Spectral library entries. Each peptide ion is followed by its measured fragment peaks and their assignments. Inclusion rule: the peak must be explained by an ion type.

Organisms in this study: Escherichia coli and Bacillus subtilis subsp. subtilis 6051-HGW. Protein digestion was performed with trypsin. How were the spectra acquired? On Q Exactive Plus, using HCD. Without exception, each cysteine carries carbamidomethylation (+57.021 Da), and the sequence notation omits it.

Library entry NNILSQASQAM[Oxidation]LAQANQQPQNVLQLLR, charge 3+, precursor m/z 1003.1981
1080.649/999 [y9+]
342.176/374 [b3+]
229.092/249 [b2+]
1208.698/163 [y10+]
642.426/153 [y5+]
529.345/149 [y4+]
540.831/146 [y9++]
288.202/140 [y2+]
1521.838/112 [y13+]
855.541/109 [y7+]
401.287/101 [y3+]
455.262/78 [b4+]
212.066/77 [b2-NH3+]
741.385/71 [b7+]
1336.747/68 [y11+]
1450.809/44 [y12+]
1027.511/43 [b10+]
442.204/33 [int. QANQ]
340.161/33 [int. PQN]
724.358/32 [b7-NH3+]
438.237/30 [b4-NH3+]
314.143/29 [int. QAN]
1063.620/25 [y9-NH3+]
741.501/24 [y6+]
314.179/24 [a3+]
956.477/23 [b9+]
257.122/21 [int. QQ]
Posterior probability: 99%

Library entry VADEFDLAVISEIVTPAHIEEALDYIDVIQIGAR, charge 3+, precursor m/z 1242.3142
1383.239/999 [y25++]
1326.693/884 [y24++]
861.399/715 [b8+]
1147.644/651 [y10+]
1468.288/620 [y27++]
2123.107/561 [y19+]
1112.597/537 [y20++]
1062.057/503 [y19++]
1262.677/418 [y11+]
756.474/395 [y7+]
960.464/373 [b9+]
1704.868/368 [y15+]
790.366/362 [b7+]
871.500/362 [y8+]
1432.771/359 [y26++]
1817.952/348 [y16+]
303.177/316 [y3+]
544.321/303 [y5+]
1218.655/302 [y22++]
1375.753/188 [y12+]
286.139/169 [b3+]
657.403/153 [y6+]
677.271/141 [b6+]
416.262/132 [y4+]
1162.123/120 [y21++]
1655.886/105 [y30++]
1055.549/93 [b10-H2O+]
316.112/86 [int. ADE]
Posterior probability: 99%

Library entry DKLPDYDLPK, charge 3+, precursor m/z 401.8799
86.097/999 [immonium L/I]
136.076/484 [immonium Y]
70.066/390 [immonium P]
244.165/329 [y2+]
129.102/236 [y1-H2O+]
84.081/172 [immonium K-NH3]
357.213/131 [b3+]
147.113/130 [y1+]
339.201/100 [b3-H2O+]
244.130/86 [b2+]
130.086/82 [y1-NH3+]
472.275/77 [y4+]
226.153/64 [y2-H2O+]
357.251/61 [y3+]
88.040/59 [a1+]
213.086/57 [int. PD]
226.119/52 [b2-H2O+]
326.171/41 [int. LPD]
329.219/19 [a3+]
340.187/15 [b3-NH3+]
101.108/13 [immonium K]
569.290/13 [b5+]
454.266/12 [b4+]
242.185/11 [int. KL]
279.096/11 [int. DY]
251.105/10 [int. DY-CO]
Posterior probability: 99%

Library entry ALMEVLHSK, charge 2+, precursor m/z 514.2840
86.097/999 [immonium L/I]
157.134/972 [a2+]
84.081/790 [immonium K-NH3]
129.102/357 [y1-H2O+]
712.398/331 [y6+]
185.128/330 [b2+]
843.434/293 [y7+]
104.053/245 [immonium M]
583.352/204 [y5+]
110.072/180 [immonium H]
371.203/178 [y3+]
261.091/176 [int. ME]
484.286/91 [y4+]
422.222/87 [y7++]
147.113/64 [y1+]
233.094/62 [int. ME-CO]
72.082/60 [immonium V]
84.045/58 [immonium E-H2O]
234.145/48 [y2+]
130.086/41 [y1-NH3+]
Posterior probability: 99%

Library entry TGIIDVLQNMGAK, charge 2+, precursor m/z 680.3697
975.491/999 [y9+]
272.160/926 [b3+]
761.396/800 [y7+]
1088.575/785 [y10+]
648.314/447 [y6+]
860.470/416 [y8+]
520.254/308 [y5+]
159.076/184 [b2+]
275.171/162 [y3+]
631.285/146 [y6-NH3+]
406.210/91 [y4+]
482.261/82 [b5-H2O+]
129.102/69 [y1-H2O+]
244.165/63 [a3+]
328.187/55 [int. IDV]
599.332/54 [b6+]
500.268/52 [b5+]
101.071/52 [immonium Q]
104.053/47 [immonium M]
147.112/47 [y1+]
200.140/45 [y2-H2O+]
441.267/43 [int. IIDV]
744.361/43 [y7-NH3+]
Posterior probability: 99%